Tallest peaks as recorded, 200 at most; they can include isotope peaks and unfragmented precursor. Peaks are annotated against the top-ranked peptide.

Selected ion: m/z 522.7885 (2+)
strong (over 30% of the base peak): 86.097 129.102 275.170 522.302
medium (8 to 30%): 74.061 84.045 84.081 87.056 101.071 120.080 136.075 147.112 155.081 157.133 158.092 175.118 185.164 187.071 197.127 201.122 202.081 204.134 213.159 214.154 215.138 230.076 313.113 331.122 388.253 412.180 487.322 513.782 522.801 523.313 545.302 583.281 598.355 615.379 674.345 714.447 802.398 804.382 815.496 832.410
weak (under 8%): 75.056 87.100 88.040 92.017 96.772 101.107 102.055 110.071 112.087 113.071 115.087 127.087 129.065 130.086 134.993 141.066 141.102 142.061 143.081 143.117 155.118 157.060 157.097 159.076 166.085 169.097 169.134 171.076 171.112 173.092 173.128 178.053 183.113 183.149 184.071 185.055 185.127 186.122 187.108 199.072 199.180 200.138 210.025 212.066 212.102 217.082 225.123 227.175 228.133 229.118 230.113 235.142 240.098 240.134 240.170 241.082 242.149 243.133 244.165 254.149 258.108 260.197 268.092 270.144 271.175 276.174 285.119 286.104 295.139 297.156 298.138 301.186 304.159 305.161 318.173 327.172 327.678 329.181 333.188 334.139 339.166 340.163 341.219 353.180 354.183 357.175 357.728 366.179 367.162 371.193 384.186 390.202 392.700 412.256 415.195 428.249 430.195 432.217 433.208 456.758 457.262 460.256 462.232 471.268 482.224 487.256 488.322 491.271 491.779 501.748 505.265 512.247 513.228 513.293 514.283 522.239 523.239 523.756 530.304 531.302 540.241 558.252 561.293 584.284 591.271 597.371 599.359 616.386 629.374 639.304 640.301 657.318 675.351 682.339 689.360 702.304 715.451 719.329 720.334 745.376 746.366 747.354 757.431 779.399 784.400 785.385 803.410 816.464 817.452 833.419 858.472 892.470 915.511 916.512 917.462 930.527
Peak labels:
74.061  immonium T
84.045  immonium Q-NH3
84.081  immonium K-NH3
86.097  immonium L/I
87.056  a1
87.100  immonium L/I iso1
88.040  immonium D
101.071  immonium Q
101.107  immonium K
129.102  y1-H2O
130.086  y1-NH3
147.112  y1
186.122  y2-H2O
187.108  y2-NH3
202.081  a2
204.134  y2
212.066  b2-H2O
230.076  b2
242.149  int. IAG
244.165  y5++
275.170  y3
276.174  y3 iso1
313.113  b3-H2O
329.181  int. TVQ
331.122  b3
341.219  int. QVI
357.728  y7++
388.253  y4
412.180  b4-H2O
412.256  int. QVIA
428.249  int. TVQV
430.195  b4
456.758  y9-H2O++
457.262  y9-H2O++ iso1
487.322  y5
488.322  y5 iso1
513.782  p-H2O++
514.283  p-H2O++ iso1
540.241  b5-H2O
558.252  b5
598.355  y6-NH3
599.359  y6-NH3 iso1
615.379  y6
616.386  y6 iso1
639.304  b6-H2O
640.301  b6-H2O iso1
657.318  b6
714.447  y7
715.451  y7 iso1
815.496  y8
930.527  y9
Interpretation: [+57.0215]-GDTVQVIAGK, probability 65%; GD[+57.0215]TVQVIAGK, probability 10%
The peaks do not settle the modification site.
Precursor neutral mass: 1043.562 Da

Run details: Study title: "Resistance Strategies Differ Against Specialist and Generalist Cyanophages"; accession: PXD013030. The study examines how naturally resistant marine Synechococcus cyanobacteria resist infection by specialist and generalist cyanophages, and whether resistance acts outside the cell (blocking entry) or inside it (arrest during infection). Proteomics was run on cyanobacterial cultures infected with cyanophages, plus an uninfected culture. The sample: organism: Synechococcus; treatment: cyanophage infection. enzyme=trypsin. Spectra were acquired by HCD fragmentation; the instrument was Q Exactive.